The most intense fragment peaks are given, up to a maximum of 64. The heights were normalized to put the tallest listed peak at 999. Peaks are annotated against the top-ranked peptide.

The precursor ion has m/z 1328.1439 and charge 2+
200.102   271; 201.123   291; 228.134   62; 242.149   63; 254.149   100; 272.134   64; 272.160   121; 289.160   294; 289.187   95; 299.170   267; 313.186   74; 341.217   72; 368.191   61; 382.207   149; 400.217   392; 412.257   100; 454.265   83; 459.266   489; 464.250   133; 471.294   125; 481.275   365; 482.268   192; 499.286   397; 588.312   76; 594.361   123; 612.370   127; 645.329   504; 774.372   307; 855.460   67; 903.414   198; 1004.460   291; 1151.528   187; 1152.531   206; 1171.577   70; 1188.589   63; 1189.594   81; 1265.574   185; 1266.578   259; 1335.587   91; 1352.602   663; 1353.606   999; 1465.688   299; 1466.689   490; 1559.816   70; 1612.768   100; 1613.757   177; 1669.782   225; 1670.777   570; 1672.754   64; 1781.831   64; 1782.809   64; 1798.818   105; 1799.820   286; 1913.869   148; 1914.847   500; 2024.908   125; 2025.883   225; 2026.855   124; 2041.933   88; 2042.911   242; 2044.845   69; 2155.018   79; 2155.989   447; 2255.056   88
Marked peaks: [(289.16, "y2 +NR"), (459.27, "y4 +GI"), (588.31, "y5 +E"), (645.33, "y6 +G"), (774.37, "y7 +E"), (903.41, "y8 +E"), (1004.46, "y9 +T"), (1151.53, "y10 +F"), (1353.61, "y12 +SD"), (1466.69, "y13 +I"), (1613.76, "y14 +F"), (1670.78, "y15 +G"), (1799.82, "y16 +E"), (1914.85, "y17 +D"), (2042.91, "y18 +K"), (2155.99, "y19 +L"), (2255.06, "y20 +V"), (201.12, "b2 +SI"), (272.16, "b3 +A"), (400.22, "b4 +Q"), (499.29, "b5 +V"), (612.37, "b6 +L"), (272.13, "y2-NH3"), (1335.59, "y12-H2O"), (2024.91, "y18-H2O"), (2025.88, "y18-NH3"), (254.15, "b3-H2O"), (382.21, "b4-H2O"), (481.28, "b5-H2O"), (594.36, "b6-H2O"), (471.29, "a5"), (200.10, "internal AQ"), (228.13, "internal QV"), (299.17, "internal AQV"), (313.19, "internal IAQ"), (341.22, "internal QVL"), (412.26, "internal IAQV"), (1152.53, "y10 iso1")]
Candidate peptides:
  SIAQVLKDEGFISDFTEEGEGINR isolated at M+1 - medium

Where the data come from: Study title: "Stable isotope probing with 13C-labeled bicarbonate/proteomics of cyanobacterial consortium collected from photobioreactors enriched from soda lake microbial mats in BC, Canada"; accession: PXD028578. Conditions of this sample: organism: cyanobacterial consortium (Candidatus Phormidium alkaliphilum with heterotrophic bacteria); material: cell pellet; treatment: 13C-bicarbonate (2% 13C); setting: stirred photobioreactor, 16:8 h light:dark. The protease here was trypsin. The instrument in this experiment was Q Exactive; ions were fragmented by HCD.